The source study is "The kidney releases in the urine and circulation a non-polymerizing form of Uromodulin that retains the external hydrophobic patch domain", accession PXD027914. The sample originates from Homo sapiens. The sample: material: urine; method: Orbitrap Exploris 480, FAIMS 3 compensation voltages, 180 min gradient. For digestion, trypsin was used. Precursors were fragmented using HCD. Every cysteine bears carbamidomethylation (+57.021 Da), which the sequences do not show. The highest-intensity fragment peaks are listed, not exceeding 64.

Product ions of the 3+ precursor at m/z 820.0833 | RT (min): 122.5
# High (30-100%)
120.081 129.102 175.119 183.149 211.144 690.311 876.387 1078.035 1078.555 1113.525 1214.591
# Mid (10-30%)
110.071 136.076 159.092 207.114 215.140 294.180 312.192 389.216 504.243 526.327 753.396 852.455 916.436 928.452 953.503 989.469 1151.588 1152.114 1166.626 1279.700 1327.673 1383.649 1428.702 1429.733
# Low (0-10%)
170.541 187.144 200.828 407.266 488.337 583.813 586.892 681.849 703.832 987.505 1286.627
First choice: GVFPLLYREPPEAIWADDVDR
Certainty: confident
Other contenders: none found
Elemental formula: C114H168N28O33
Precursor mass error: -1.9 ppm
Bonds covered: 10 of 20
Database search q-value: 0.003
Organism: Homo sapiens
Measured neutral mass: 2457.228 Da
Identified fragments:
120.08	immonium F
183.15	internal PL-CO
211.14	internal PL
876.39	y7
1078.04	y18++
175.12	y1
129.10	a2
690.31	y6
159.09	immonium W
136.08	immonium Y
1383.65	y12
389.22	y3
989.47	y8
504.24	y4
1151.59	y19++
916.44	y15++